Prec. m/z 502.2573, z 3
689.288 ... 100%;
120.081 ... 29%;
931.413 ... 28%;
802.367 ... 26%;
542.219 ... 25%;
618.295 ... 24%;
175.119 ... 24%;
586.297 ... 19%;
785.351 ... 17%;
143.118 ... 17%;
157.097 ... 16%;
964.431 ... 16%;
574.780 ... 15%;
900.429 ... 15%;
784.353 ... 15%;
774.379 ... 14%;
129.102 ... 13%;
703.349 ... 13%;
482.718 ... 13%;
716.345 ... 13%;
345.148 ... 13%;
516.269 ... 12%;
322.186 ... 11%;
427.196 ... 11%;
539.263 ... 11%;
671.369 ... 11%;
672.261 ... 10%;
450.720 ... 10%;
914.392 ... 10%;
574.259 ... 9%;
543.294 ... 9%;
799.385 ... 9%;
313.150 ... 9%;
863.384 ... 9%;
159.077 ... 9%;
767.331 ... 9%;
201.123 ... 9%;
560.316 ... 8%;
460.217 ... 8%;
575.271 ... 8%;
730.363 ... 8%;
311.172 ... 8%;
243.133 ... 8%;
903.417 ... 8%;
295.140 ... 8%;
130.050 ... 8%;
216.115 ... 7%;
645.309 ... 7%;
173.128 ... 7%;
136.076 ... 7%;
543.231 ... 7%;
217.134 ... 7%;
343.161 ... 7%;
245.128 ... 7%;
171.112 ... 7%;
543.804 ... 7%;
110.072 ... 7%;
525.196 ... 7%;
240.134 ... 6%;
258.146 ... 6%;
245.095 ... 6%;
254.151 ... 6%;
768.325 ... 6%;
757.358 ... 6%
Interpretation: VGLSALTM(ox)AEH(cam)FR [very likely]
Theoretical neutral mass: 1503.7504 Da
Mass error: -0.2 ppm
Intensity explained: 37%
Cleavages seen: 12 of 12
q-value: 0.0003
Residues the ladder does not order: none
Peak labels: 110.072 is immonium H, 120.081 is immonium F, 129.102 is a2, 157.097 is b2, 175.119 is y1, 240.134 is GLS-H2O internal, 258.146 is GLS internal, 322.186 is y2, 450.720 is y7-CH4SO²⁺, 482.718 is y7²⁺, 516.269 is y3, 539.263 is y8²⁺, 574.780 is y9²⁺, 586.297 is y10-CH4SO²⁺, 618.295 is y10²⁺, 645.309 is y4, 703.349 is y12²⁺, 716.345 is y5, 799.385 is y6-CH4SO, 863.384 is y6, 900.429 is y7-CH4SO, 964.431 is y7

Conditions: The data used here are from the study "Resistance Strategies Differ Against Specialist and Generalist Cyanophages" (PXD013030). Proteolytic enzyme: trypsin. Spectra from Q Exactive, fragmentation method HCD.